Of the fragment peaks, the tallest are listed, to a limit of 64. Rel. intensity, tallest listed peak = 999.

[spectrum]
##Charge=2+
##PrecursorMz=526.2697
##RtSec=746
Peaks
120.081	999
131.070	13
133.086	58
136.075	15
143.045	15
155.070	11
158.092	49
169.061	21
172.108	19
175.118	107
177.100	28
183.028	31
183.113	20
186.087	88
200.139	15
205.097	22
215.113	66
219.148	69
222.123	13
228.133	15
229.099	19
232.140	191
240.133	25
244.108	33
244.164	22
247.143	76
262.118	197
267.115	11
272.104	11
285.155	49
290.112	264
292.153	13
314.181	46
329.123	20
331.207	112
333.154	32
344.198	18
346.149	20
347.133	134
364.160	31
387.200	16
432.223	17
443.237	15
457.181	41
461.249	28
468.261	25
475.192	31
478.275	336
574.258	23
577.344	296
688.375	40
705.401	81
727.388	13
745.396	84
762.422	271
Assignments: 120.081 is immonium F; 143.045 is b(2); 158.092 is y(1)-NH3; 175.118 is y(1); 177.100 is internal GF-CO; 186.087 is internal GQ; 200.139 is internal QV-CO; 205.097 is internal GF; 215.113 is y(2)-NH3; 219.148 is internal VF-CO; 228.133 is internal QV; 232.140 is y(2); 247.143 is internal VF; 262.118 is a(3); 272.104 is b(3)-H2O; 285.155 is internal GQV; 290.112 is b(3); 314.181 is y(3)-NH3; 329.123 is b(4)-H2O; 331.207 is y(3); 333.154 is internal FGQ; 347.133 is b(4); 432.223 is internal FGQV; 457.181 is b(5)-H2O; 461.249 is y(4)-NH3; 475.192 is b(5); 478.275 is y(4); 574.258 is b(6); 577.344 is y(5); 688.375 is y(6)-NH3; 705.401 is y(6); 745.396 is y(7)-NH3; 762.422 is y(7)
Assignment: (fo)-GGFGQVFVGR
Estimated probability: 0.85
Also possible: another sequence or form (confidence 0.15)
Modified residues: formylation on the N-terminus; Backbone bonds with an ion: 8 of 9; Measured neutral mass: 1050.525 Da; Order taken from the database: G1-G2

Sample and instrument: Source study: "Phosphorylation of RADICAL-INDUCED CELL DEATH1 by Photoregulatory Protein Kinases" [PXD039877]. Sample source (organism): Arabidopsis thaliana. The sample was digested using trypsin. Setup: Q Exactive HF, HCD.